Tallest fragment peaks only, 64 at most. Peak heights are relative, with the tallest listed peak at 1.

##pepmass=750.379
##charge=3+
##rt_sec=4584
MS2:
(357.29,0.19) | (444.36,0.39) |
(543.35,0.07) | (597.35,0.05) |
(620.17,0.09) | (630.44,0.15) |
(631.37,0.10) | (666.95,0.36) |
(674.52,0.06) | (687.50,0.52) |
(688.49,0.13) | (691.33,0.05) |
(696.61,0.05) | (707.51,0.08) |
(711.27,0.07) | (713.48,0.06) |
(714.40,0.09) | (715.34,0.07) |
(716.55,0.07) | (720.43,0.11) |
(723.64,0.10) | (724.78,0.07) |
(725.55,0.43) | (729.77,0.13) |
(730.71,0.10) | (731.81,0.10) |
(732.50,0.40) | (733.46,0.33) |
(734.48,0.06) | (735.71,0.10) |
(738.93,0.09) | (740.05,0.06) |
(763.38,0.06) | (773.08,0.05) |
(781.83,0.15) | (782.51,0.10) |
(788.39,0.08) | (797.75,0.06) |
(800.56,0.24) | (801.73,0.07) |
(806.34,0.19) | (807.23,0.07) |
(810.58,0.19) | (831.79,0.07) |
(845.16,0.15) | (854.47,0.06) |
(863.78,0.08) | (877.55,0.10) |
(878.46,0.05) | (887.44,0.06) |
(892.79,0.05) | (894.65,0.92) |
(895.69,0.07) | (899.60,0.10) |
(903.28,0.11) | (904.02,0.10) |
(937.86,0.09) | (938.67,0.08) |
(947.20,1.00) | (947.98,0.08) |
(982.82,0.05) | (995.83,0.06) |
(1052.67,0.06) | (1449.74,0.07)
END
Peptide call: M[Oxidation]DDLESVASDLSAVLGSVSPIK
ID confidence: confident
Mods: oxidation on M1; Share of listed intensity explained: 62%; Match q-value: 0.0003; Observed mass: 2248.115 Da; Residues whose order the peaks leave open: M1-E5, S6-V7, S9-A13, P20-K22
Identified fragments:
357.29 y3
444.36 y4
543.35 y5
630.44 y6
687.50 y7
800.56 y8
899.60 y9
620.17 b5
806.34 b7
877.55 b8
1449.74 b14
725.55 b14++
781.83 b15++
810.58 b16++
947.20 b19++
713.48 y15-H2O++
788.39 b7-H2O
666.95 b13-H2O++
773.08 b15-H2O++
845.16 b17-H2O++
894.65 b18-H2O++
688.49 y7 13C
801.73 y8 13C
807.23 b7 13C
878.46 b8 13C

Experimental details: Sample details: run type: fraction series; organism: Methanosaeta and Candidatus Velamenicoccus archaeovorus (enrichment culture); material: cells; medium: methanogenic medium with limonene as carbon source; fraction: gel slice 02. The protein sample was treated with trypsin for digestion. Acquisition: CID on LTQ Orbitrap Velos. MS2 resolution: low (0.5 m/z tolerance).